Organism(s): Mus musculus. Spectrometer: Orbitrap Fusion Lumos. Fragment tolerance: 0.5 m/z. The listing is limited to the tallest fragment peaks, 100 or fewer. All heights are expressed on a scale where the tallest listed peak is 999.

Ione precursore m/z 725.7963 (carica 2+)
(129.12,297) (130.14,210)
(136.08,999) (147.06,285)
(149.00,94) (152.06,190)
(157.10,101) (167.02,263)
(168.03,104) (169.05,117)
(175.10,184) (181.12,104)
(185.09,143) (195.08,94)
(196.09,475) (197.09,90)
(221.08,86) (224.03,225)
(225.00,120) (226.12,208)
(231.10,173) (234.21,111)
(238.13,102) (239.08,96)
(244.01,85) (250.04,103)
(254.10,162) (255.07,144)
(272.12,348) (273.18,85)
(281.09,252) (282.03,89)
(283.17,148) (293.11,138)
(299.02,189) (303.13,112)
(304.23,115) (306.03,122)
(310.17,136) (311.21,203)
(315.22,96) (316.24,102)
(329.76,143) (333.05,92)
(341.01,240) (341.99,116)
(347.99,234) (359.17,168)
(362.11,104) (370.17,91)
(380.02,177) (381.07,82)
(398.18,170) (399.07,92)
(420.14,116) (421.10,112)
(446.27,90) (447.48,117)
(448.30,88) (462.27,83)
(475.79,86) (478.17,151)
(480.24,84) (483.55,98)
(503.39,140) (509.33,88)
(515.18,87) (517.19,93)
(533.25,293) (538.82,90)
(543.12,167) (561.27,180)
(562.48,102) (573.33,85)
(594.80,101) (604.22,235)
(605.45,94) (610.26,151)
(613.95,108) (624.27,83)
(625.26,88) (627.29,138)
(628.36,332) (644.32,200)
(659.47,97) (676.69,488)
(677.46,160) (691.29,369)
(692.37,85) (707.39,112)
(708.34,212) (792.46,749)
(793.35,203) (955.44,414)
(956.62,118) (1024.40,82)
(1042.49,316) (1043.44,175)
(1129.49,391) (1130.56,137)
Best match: GS[+79.9663]PSSYTSASSSPR, probability 0.98
Chemical formula: C55H88N17O27P
Mass error: +0.5 ppm
Intensity explained: 42%
Source protein: Epsin-3 (Epn3, Q91W69)
Residues: 174-187
Peak annotations: 175.10 -> y1, 272.12 -> y2, 359.17 -> y3, 446.27 -> y4, 533.25 -> y5, 604.22 -> y6, 691.29 -> y7, 792.46 -> y8, 955.44 -> y9, 1042.49 -> y10, 1129.49 -> y11, 613.95 -> y12^2, 225.00 -> b2, 157.10 -> y1-18, 254.10 -> y2-18, 1024.40 -> y10-18, 224.03 -> b3-98, 311.21 -> b4-98, 398.18 -> b5-98, 561.27 -> b6-98, 478.17 -> b5-18 or y9^2, 676.69 -> parent-98^2, 136.08 -> imm Y, 692.37 -> y7 M+1, 793.35 -> y8 M+1, 956.62 -> y9 M+1, 1043.44 -> y10 M+1, 1130.56 -> y11 M+1